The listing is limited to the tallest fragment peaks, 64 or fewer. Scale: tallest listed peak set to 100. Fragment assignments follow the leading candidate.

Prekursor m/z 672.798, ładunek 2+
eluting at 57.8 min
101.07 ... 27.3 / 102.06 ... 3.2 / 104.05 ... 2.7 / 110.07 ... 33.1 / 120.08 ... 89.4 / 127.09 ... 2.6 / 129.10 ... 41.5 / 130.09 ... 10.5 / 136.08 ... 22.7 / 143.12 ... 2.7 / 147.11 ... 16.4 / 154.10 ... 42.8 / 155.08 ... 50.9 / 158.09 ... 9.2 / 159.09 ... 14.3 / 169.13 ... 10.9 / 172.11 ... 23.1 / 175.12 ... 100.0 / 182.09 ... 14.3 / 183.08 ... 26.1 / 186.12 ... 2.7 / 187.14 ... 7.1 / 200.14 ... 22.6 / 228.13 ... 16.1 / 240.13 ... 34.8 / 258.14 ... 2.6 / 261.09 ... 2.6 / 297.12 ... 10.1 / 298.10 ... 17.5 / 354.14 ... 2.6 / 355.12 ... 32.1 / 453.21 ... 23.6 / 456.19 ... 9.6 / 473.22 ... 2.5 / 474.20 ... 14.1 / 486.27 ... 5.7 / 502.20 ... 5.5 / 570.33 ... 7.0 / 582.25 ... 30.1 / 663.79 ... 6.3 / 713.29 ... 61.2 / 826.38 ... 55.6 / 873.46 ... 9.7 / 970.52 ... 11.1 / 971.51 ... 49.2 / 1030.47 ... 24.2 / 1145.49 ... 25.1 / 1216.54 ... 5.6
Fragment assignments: 175.12 (y1); 453.21 (y3); 582.25 (y4); 713.29 (y5); 826.38 (y6); 1030.47 (y8); 1145.49 (y9); 1216.54 (y10); 158.09 (y1-NH3); 182.09 (b2-H2O); 183.08 (b2-NH3); 297.12 (b3-H2O); 298.10 (b3-NH3); 354.14 (b4-H2O); 355.12 (b4-NH3); 502.20 (b5-NH3); 101.07 (a1); 172.11 (a2); 663.79 (precursor-H2O++); 261.09 (int(ME)); 102.06 (E immonium); 104.05 (M immonium); 120.08 (F immonium); 136.08 (Y immonium)
Best match: QADGFLMEYDR, 0.99
Modified residues: none | Chemical formula: C58H85N15O20S | Calculated monoisotopic mass: 1343.5816 Da | Backbone bonds with an ion: 8 of 10

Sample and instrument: Sample origin: Arabidopsis thaliana. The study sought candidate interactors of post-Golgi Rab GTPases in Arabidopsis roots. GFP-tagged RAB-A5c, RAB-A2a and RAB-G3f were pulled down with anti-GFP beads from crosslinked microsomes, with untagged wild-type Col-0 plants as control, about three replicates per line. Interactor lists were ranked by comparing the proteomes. The sample: strain: Col-0; material: roots; treatment: naphthyl acetic acid; dose: 5 µM; time: 3 days after treatment (17 days growth); medium: 0.3x Murashige and Skoog, 1% sucrose, liquid; extract: anti-GFP co-immunoprecipitation of crosslinked microsomes. The digest was prepared with trypsin. Tandem mass spectra were obtained on Q Exactive.